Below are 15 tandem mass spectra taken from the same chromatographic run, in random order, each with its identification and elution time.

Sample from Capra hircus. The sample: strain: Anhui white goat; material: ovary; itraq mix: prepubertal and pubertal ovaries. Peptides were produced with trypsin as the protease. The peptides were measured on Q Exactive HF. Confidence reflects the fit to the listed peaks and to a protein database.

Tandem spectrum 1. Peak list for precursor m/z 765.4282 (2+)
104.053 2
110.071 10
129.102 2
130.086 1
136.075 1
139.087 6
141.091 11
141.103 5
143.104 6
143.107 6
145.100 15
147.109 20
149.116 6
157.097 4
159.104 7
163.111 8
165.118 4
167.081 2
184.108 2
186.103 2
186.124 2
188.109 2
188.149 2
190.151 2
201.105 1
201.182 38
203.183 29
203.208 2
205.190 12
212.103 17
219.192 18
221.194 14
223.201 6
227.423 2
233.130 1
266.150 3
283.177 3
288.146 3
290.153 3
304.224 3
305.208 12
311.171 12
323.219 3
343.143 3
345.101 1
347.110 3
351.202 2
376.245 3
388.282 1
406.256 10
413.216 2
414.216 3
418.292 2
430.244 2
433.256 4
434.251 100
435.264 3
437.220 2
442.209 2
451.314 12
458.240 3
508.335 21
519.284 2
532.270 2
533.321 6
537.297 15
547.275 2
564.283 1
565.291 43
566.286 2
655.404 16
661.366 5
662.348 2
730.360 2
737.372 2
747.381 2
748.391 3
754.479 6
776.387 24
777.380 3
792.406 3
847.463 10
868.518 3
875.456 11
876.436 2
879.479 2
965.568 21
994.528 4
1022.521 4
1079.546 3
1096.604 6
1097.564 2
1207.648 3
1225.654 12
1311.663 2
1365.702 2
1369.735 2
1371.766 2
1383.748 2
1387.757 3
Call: [+304.2054]-EMPNVFGK[+304.2054] (0.99)
Annotated peaks: y1 (451.314), y2 (508.335), y3 (655.404), y4 (754.479), y5 (868.518), y6 (965.568), y7 (1096.604), b1 (434.251), b2 (565.291), b3 (662.348), b4 (776.387), b5 (875.456), b6 (1022.521), b7 (1079.546), b2-H2O (547.275), a1 (406.256), a2 (537.297), a4 (748.391), a5 (847.463), a6 (994.528), int(PN-CO) (184.108), int(PN) (212.103), int(PNV) (311.171), int(MPN) (343.143), int(MPNV) (442.209), int(PNVF) (458.240), immonium M (104.053), whole tag (305.208)
Eluted at 41.7 min

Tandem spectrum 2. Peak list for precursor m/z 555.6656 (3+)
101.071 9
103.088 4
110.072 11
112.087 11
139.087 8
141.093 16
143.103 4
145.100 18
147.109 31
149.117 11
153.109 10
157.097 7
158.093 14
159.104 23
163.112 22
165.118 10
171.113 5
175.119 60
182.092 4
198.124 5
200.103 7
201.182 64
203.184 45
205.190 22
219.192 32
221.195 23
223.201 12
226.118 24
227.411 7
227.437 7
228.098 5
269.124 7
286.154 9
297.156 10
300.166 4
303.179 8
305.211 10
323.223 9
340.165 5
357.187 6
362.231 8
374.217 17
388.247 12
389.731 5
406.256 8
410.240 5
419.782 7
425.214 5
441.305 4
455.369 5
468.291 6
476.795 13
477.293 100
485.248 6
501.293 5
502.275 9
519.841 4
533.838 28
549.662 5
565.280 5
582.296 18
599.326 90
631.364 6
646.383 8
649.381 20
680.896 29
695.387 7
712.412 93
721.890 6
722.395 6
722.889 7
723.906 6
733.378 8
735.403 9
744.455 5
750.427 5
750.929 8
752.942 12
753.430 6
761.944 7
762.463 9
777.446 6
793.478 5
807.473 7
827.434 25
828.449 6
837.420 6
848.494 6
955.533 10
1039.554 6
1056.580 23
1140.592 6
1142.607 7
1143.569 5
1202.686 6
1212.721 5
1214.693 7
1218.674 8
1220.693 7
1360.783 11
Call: [+304.2054]-TK[+304.2054]DLPQAQR (0.99)
Annotated peaks: y1 (175.119), y2 (303.179), y3 (374.217), y4 (502.275), y5 (599.326), y5++ (300.166), y6 (712.412), y7 (827.434), b1 (406.256), b2++ (419.782), b3++ (477.293), b4++ (533.838), b6++ (646.383), y1-NH3 (158.093), y2-NH3 (286.154), y3-NH3 (357.187), y4-NH3 (485.248), y5-NH3 (582.296), y6-NH3 (695.387), b3-H2O++ (468.291), precursor-H2O+++ (549.662), int(PQA) (297.156), int(LPQA) (410.240), int(PQAQ) (425.214), immonium Q (101.071), immonium R-NH3 (112.087), whole tag (305.211)
Eluted at 24.5 min

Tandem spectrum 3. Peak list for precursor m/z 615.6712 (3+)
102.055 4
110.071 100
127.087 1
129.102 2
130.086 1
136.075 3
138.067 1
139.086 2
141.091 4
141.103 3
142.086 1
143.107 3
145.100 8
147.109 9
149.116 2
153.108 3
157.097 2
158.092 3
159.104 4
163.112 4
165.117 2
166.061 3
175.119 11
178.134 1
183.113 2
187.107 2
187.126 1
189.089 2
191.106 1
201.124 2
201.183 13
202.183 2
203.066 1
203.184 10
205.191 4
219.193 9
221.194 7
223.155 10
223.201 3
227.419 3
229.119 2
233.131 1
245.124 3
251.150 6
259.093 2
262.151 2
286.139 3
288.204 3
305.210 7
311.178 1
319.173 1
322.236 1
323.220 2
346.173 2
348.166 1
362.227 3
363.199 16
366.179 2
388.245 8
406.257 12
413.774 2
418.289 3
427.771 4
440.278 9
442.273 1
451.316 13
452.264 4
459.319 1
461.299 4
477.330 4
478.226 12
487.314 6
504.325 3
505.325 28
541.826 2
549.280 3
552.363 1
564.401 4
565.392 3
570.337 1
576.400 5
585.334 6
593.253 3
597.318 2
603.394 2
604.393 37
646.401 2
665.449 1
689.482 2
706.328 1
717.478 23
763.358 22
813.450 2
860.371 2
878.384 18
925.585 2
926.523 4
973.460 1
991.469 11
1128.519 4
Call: [+304.2054]-TVVLHIDGLDDTSR (0.99)
Annotated peaks: y1 (175.119), y2 (262.151), y3 (363.199), y4 (478.226), y5 (593.253), y6 (706.328), y7 (763.358), y8 (878.384), y9 (991.469), y10 (1128.519), b1 (406.257), b2 (505.325), b3 (604.393), b4 (717.478), b5++ (427.771), b7++ (541.826), b8++ (570.337), y1-NH3 (158.092), y2-NH3 (245.124), y3-NH3 (346.173), y8-H2O (860.371), y9-H2O (973.460), b2-H2O (487.314), a2 (477.330), a3 (576.400), a4 (689.482), int(ID-CO) (201.124), int(LH-CO) (223.155), int(ID) (229.119), int(LH) (251.150), int(IDG) (286.139), immonium H (110.071), whole tag (305.210)
Eluted at 42.6 min

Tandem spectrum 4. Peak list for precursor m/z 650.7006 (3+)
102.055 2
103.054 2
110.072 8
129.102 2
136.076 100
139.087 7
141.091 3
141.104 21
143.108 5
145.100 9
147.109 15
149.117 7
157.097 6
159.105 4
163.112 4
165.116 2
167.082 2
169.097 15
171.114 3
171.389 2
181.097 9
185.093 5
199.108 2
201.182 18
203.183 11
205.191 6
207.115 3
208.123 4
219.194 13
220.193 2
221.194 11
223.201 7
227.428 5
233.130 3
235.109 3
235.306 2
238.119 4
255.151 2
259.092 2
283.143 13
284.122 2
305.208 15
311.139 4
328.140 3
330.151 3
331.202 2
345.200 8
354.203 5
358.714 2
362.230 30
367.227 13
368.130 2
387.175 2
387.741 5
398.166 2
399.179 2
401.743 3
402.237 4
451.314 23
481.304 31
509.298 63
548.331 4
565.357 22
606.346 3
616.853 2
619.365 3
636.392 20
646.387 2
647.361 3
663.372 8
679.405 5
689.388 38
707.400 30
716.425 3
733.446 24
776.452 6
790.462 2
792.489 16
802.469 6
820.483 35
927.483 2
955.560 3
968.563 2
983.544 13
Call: [+304.2054]-GFPTIYFSPANK[+304.2054] (0.99)
Annotated peaks: y1 (451.314), y2 (565.357), y3 (636.392), y4 (733.446), y4++ (367.227), b1 (362.230), b2 (509.298), b3 (606.346), b4 (707.400), b5 (820.483), b6 (983.544), y2-NH3 (548.331), y3-NH3 (619.365), y4-NH3 (716.425), y4-NH3++ (358.714), y5-H2O++ (401.743), b4-H2O (689.388), b5-H2O (802.469), a2 (481.304), a4 (679.405), a5 (792.489), int(SP-CO) (157.097), int(SP-H2O) (167.082), int(PA) (169.097), int(PT-H2O) (181.097), int(SP) (185.093), int(PT) (199.108), int(YF-CO) (283.143), int(YF) (311.139), int(YFS) (398.166), immonium Y (136.076), whole tag (305.208)
Eluted at 49.6 min

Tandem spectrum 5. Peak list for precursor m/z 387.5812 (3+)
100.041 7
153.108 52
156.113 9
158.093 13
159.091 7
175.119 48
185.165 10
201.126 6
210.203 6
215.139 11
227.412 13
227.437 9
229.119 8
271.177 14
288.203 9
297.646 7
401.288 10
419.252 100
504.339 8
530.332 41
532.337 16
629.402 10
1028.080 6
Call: [+304.2054]-NIVEILR (0.99)
Annotated peaks: y1 (175.119), y2 (288.203), y3 (401.288), y4 (530.332), y5 (629.402), b1 (419.252), b2 (532.337), y1-NH3 (158.093), y2-NH3 (271.177), a2 (504.339), int(VE) (229.119)
Eluted at 46.0 min

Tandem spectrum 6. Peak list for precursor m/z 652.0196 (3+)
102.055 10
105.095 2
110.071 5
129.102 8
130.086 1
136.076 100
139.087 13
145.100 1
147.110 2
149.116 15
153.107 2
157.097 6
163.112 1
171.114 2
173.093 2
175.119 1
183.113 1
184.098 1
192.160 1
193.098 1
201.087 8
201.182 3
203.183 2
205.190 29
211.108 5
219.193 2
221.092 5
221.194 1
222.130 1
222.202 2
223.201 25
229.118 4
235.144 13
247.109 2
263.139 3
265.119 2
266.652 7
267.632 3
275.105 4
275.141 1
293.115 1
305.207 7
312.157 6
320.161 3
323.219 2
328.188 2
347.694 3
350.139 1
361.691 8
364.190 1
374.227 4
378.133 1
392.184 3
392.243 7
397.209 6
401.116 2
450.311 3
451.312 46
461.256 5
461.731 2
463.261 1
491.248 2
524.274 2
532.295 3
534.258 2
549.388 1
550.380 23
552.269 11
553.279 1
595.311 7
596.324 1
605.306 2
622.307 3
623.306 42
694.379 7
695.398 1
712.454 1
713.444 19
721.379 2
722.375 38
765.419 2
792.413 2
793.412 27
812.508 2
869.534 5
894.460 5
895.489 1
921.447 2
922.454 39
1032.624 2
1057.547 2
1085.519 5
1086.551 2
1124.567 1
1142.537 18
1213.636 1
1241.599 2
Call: [+304.2054]-SC[+57.0215]AVAEYGVYVK[+304.2054] (0.99)
Annotated peaks: y1 (451.312), y2 (550.380), y3 (713.444), y4 (812.508), y5 (869.534), b1 (392.243), b2 (552.269), b3 (623.306), b4 (722.375), b5 (793.412), b6 (922.454), b7 (1085.519), b8 (1142.537), b9 (1241.599), b2-H2O (534.258), b3-H2O (605.306), a2 (524.274), a3 (595.311), a4 (694.379), a5 (765.419), a6 (894.460), int(GV-CO) (129.102), int(GV) (157.097), int(AE) (201.087), int(YG) (221.092), int(VY-CO) (235.144), int(VY) (263.139), immonium E (102.055), immonium Y (136.076)
Eluted at 40.8 min

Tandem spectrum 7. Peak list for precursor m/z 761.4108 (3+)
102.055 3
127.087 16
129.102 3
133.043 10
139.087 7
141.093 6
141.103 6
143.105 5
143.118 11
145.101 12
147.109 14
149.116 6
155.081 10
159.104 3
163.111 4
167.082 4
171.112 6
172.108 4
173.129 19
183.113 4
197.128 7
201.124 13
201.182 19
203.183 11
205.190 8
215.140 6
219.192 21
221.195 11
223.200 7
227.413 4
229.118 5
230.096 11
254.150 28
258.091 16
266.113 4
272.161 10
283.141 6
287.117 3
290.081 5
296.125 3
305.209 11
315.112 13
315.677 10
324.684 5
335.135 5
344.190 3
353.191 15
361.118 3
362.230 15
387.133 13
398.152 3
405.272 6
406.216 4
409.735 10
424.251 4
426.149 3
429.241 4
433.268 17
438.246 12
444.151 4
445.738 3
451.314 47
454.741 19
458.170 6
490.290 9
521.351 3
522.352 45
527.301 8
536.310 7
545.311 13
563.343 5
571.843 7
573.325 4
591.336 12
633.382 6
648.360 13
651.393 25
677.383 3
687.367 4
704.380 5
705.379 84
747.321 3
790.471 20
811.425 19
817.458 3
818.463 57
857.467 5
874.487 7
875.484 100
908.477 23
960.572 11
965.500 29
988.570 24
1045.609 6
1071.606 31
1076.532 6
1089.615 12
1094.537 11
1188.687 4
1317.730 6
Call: [+304.2054]-GAGTGGLGLTVEGPC[+57.0215]EAK[+304.2054] (0.99)
Annotated peaks: y1 (451.314), y2 (522.352), y3 (651.393), y4 (811.425), y4++ (406.216), y5 (908.477), y5++ (454.741), y6 (965.500), y7 (1094.537), y10++ (704.380), b1 (362.230), b2 (433.268), b3 (490.290), b4 (591.336), b5 (648.360), b6 (705.379), b7 (818.463), b8 (875.484), b9 (988.570), b10 (1089.615), b11 (1188.687), b12 (1317.730), y3-H2O (633.382), y5-H2O++ (445.738), y7-H2O (1076.532), b4-H2O (573.325), b6-H2O (687.367), b8-H2O (857.467), b10-H2O (1071.606), a2 (405.272), a4 (563.343), a6 (677.383), a7 (790.471), a9 (960.572), int(GP-CO) (127.087), int(GL-CO) (143.118), int(GP) (155.081), int(GL) (171.112), int(TV-CO) (173.129), int(TV-H2O) (183.113), int(TV) (201.124), int(VE) (229.118), int(PC[+57.0215]-CO) (230.096), int(GLT-H2O) (254.150), int(PC[+57.0215]) (258.091), int(GLT) (272.161), int(C[+57.0215]E) (290.081), int(GPC[+57.0215]) (315.112), int(C[+57.0215]EA) (361.118), int(PC[+57.0215]E) (387.133), int(EGPC[+57.0215]) (444.151), int(PC[+57.0215]EA) (458.170), immonium E (102.055), immonium C(cam) (133.043), whole tag (305.209)
Eluted at 39.6 min

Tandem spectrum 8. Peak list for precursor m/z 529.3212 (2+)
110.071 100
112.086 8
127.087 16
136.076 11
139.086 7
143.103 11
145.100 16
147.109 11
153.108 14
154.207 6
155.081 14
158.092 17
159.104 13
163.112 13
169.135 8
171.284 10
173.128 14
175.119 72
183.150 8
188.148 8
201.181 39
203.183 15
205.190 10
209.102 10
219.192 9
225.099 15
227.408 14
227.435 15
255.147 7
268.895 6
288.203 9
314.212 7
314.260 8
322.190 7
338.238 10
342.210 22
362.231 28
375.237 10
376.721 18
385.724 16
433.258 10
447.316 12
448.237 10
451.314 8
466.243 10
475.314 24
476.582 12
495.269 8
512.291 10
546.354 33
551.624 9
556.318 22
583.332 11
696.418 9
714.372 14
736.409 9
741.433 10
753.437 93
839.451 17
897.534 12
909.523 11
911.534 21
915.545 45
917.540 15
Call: [+304.2054]-GLAHSIR (0.98)
Annotated peaks: y1 (175.119), y2 (288.203), y3 (375.237), y4 (512.291), y5 (583.332), y6 (696.418), b1 (362.231), b2 (475.314), b3 (546.354), b4++ (342.210), b5++ (385.724), y1-NH3 (158.092), y4-NH3 (495.269), b5-H2O++ (376.721), b6-H2O++ (433.258), a2 (447.316), immonium H (110.071), immonium R-NH3 (112.086)
Eluted at 31.3 min

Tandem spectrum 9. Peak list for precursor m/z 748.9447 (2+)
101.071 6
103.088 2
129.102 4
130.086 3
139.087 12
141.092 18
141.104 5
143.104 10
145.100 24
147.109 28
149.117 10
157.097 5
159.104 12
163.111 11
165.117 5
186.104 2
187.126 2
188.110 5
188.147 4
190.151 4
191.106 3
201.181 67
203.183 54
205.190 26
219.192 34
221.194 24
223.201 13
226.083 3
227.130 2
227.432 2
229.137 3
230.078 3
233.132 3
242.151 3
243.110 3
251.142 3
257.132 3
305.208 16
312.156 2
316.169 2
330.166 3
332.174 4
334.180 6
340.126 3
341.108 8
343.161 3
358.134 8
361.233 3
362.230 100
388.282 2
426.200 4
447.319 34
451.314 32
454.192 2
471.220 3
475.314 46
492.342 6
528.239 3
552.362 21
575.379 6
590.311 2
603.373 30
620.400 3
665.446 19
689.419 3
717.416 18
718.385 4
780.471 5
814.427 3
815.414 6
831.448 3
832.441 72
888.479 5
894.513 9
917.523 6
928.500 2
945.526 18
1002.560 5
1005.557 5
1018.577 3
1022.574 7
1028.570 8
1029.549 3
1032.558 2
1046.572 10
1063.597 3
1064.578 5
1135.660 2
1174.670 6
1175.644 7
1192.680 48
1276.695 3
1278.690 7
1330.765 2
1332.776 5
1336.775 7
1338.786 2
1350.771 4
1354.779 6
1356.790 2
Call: [+304.2054]-GIQNDLTK[+304.2054] (0.99)
Annotated peaks: y1 (451.314), y2 (552.362), y3 (665.446), y4 (780.471), y5 (894.513), y6 (1022.574), y7 (1135.660), b1 (362.230), b2 (475.314), b3 (603.373), b4 (717.416), b5 (832.441), b6 (945.526), b7 (1046.572), b5-H2O (814.427), b5-NH3 (815.414), b6-NH3 (928.500), b7-H2O (1028.570), b7-NH3 (1029.549), a2 (447.319), a3 (575.379), a4 (689.419), a6 (917.523), a7 (1018.577), int(ND) (230.078), int(DLT-H2O) (312.156), int(DLT) (330.166), int(NDL) (343.161), int(QND) (358.134), int(IQND) (471.220), immonium Q (101.071), whole tag (305.208)
Eluted at 31.9 min

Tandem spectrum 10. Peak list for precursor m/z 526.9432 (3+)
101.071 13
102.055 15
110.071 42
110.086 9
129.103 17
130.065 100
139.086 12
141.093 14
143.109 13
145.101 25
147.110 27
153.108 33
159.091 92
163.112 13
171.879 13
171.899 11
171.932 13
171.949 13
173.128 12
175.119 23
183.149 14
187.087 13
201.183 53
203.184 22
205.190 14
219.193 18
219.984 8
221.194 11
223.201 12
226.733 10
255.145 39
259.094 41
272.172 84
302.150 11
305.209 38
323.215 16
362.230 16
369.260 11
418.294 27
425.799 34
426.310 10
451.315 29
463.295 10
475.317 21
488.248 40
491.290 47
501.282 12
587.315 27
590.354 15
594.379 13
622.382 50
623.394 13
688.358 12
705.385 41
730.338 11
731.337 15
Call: [+304.2054]-WVDWTVSEPR (0.99)
Annotated peaks: y1 (175.119), y2 (272.172), y4 (488.248), y5 (587.315), y6 (688.358), b1 (491.290), b2 (590.354), b3 (705.385), y2-NH3 (255.145), a1 (463.295), immonium E (102.055), immonium W (159.091), whole tag (305.209)
Eluted at 49.5 min

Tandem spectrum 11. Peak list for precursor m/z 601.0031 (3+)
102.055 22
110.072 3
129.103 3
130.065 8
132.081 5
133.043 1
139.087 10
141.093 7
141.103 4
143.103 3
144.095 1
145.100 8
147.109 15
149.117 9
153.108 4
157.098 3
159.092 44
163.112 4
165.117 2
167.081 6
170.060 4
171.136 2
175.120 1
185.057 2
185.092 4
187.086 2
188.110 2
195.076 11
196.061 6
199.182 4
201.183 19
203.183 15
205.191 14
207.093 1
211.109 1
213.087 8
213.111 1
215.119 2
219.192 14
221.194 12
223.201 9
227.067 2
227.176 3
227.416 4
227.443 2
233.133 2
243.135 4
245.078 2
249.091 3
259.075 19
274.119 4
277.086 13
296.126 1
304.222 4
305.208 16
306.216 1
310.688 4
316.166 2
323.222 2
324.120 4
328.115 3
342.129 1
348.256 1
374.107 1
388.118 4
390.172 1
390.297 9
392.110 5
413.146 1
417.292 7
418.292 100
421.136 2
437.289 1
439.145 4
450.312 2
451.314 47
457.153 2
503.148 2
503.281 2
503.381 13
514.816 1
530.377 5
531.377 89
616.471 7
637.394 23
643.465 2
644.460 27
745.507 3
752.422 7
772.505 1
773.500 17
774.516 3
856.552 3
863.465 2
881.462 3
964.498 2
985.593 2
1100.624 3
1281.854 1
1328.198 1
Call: [+304.2054]-LLIEM[+15.9949]EDWK[+304.2054] (0.99)
Annotated peaks: y1 (451.314), y2 (637.394), y3 (752.422), y4 (881.462), b1 (418.292), b2 (531.377), b3 (644.460), b4 (773.500), y2-NH3++ (310.688), y5-CH4SO (964.498), a1 (390.297), a2 (503.381), a3 (616.471), a4 (745.507), int(LI) (227.176), int(EM[+15.9949]-CO) (249.091), int(EM[+15.9949]-H2O) (259.075), int(EM[+15.9949]) (277.086), int(M[+15.9949]ED) (392.110), immonium E (102.055), immonium W (159.092), whole tag (305.208)
Eluted at 47.1 min

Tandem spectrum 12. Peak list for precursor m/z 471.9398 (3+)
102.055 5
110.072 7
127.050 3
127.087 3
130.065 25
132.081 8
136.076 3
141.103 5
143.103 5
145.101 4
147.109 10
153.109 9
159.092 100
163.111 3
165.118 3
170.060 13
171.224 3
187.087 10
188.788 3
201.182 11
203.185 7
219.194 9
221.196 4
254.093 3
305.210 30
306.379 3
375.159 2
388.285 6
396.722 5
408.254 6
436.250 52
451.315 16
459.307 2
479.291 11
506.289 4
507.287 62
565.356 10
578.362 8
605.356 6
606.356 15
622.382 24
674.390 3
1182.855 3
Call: [+304.2054]-MAVWGNK[+304.2054] (0.99)
Annotated peaks: y1 (451.315), y2 (565.356), y3 (622.382), b1 (436.250), b2 (507.287), b3 (606.356), y3-NH3 (605.356), a1 (408.254), a2 (479.291), a3 (578.362), immonium W (159.092), whole tag (305.210)
Eluted at 36.7 min

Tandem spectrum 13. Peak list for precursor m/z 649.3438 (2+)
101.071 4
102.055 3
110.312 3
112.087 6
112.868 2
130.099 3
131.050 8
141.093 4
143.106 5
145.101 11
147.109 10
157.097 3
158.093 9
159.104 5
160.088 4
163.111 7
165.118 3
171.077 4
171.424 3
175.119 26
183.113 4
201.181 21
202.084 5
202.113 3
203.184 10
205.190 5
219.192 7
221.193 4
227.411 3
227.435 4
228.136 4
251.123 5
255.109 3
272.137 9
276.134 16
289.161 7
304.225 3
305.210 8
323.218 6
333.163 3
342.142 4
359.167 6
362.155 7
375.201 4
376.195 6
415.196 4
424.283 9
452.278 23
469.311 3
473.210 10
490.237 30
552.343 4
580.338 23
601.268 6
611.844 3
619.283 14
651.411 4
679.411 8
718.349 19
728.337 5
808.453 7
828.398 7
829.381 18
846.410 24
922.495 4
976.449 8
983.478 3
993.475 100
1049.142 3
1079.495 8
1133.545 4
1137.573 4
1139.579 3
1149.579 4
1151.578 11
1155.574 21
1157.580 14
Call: [+304.2054]-FQVENSNR (0.99)
Annotated peaks: y1 (175.119), y2 (289.161), y3 (376.195), y4 (490.237), y5 (619.283), y6 (718.349), y7 (846.410), b1 (452.278), b2 (580.338), b3 (679.411), b4 (808.453), b5 (922.495), y1-NH3 (158.093), y2-NH3 (272.137), y3-NH3 (359.167), y4-NH3 (473.210), y5-H2O (601.268), y7-H2O (828.398), y7-NH3 (829.381), y7-NH3++ (415.196), a1 (424.283), a2 (552.343), a3 (651.411), int(NS) (202.084), int(QV) (228.136), immonium Q (101.071), immonium E (102.055), immonium R-NH3 (112.087), whole tag (305.210)
Eluted at 27.2 min

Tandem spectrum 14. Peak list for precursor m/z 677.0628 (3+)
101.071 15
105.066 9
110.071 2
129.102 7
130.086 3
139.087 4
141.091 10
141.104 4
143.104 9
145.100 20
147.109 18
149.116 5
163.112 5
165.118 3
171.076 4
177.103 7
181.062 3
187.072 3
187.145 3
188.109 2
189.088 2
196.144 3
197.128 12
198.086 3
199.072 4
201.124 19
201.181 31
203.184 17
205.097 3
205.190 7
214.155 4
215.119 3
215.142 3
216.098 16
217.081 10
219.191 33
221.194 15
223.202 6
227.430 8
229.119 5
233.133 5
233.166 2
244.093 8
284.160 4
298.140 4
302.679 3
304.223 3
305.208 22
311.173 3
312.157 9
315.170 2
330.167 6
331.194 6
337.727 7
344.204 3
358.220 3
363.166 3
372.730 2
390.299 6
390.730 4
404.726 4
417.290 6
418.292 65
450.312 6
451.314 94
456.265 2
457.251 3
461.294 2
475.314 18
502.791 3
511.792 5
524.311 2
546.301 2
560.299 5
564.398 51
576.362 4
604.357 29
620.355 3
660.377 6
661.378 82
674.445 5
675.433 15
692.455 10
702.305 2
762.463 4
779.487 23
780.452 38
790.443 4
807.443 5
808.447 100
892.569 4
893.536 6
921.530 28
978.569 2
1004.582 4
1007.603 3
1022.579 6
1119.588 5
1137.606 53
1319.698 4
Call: [+304.2054]-IGEGFLTDLSQLK[+304.2054] (0.99)
Annotated peaks: y1 (451.314), y2 (564.398), y3 (692.455), y4 (779.487), y5 (892.569), y6 (1007.603), b1 (418.292), b2 (475.314), b3 (604.357), b4 (661.378), b5 (808.447), b6 (921.530), b7 (1022.579), b8 (1137.606), y3-H2O (674.445), y3-NH3 (675.433), y4-NH3 (762.463), b5-H2O (790.443), b8-H2O (1119.588), b10-H2O (1319.698), a1 (390.299), a3 (576.362), a5 (780.452), a6 (893.536), int(GF-CO) (177.103), int(GE) (187.072), int(SQ-H2O) (198.086), int(TD-H2O) (199.072), int(LS) (201.124), int(GF) (205.097), int(SQ) (216.098), int(TD) (217.081), int(DL) (229.119), int(GEG) (244.093), int(LTD) (330.167), immonium Q (101.071)
Eluted at 57.1 min

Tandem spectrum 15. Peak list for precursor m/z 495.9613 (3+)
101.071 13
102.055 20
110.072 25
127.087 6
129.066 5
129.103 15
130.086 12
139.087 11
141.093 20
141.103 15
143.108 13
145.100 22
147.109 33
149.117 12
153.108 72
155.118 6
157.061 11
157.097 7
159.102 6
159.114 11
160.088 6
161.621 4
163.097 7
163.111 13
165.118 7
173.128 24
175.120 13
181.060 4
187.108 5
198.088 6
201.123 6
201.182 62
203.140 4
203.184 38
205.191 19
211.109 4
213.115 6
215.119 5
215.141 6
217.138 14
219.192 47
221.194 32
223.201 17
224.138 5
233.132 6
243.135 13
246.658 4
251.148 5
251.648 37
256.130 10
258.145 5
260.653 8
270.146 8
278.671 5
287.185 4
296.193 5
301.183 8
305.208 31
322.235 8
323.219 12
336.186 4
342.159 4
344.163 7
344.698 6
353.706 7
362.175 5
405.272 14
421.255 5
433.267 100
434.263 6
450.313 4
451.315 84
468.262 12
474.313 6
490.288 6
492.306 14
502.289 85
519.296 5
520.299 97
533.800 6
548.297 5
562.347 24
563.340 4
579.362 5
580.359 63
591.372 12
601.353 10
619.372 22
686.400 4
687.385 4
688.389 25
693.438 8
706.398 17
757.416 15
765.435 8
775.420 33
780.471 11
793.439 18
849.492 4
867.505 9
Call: [+304.2054]-QSVSSLEK[+304.2054] (0.99)
Annotated peaks: y1 (451.315), y2 (580.359), y3 (693.438), y4 (780.471), y5 (867.505), b1 (433.267), b2 (520.299), b3 (619.372), b4 (706.398), b5 (793.439), y2-H2O (562.347), y5-H2O (849.492), b2-H2O (502.289), b3-H2O (601.353), b4-H2O (688.389), b5-H2O (775.420), a1 (405.272), a2 (492.306), a3 (591.372), a5 (765.435), precursor-NH3+++ (490.288), int(SL-CO) (173.128), int(SV) (187.108), int(SL) (201.123), immonium Q (101.071), immonium E (102.055), whole tag (305.208)
Eluted at 28.6 min